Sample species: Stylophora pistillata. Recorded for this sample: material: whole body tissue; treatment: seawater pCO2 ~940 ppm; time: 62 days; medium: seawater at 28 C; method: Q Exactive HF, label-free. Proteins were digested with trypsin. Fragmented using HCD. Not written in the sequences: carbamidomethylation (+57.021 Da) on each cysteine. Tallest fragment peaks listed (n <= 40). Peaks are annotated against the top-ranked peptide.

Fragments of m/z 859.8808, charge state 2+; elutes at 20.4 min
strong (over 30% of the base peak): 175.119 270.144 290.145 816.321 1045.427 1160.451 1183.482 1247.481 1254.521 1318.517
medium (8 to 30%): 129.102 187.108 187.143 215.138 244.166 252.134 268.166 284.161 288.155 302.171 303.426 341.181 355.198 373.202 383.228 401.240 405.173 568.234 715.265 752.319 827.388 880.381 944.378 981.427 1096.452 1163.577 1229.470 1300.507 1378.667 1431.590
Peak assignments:
175.119,y1 +R
290.145,y2 +D
405.173,y3 +D
568.234,y4 +Y
715.265,y5 +M(ox)
816.321,y6 +T
944.378,y7 +Q
1045.427,y8 +T
1160.451,y9 +D
1247.481,y10 +S
1318.517,y11 +A
1431.590,y12 +L
187.108,b2 +VS
288.155,b3 +T
401.240,b4 +L
752.319,y6-CH4SO
880.381,y7-CH4SO
981.427,y8-CH4SO
1096.452,y9-CH4SO
1183.482,y10-CH4SO
1229.470,y10-H2O
1254.521,y11-CH4SO
1300.507,y11-H2O
270.144,b3-H2O
383.228,b4-H2O
187.143,int. TL-CO
215.138,int. TL
284.161,int. STL-H2O
302.171,int. STL
Interpretation: VSTLASDTQTM(ox)YDDR
Conf.: very high
Other contenders: none found
Formula: C69H111N19O30S
Backbone bonds with an ion: 13 of 14
Species: Stylophora pistillata
Measured neutral mass: 1717.747 Da
Stretches of unproven order: V1-S2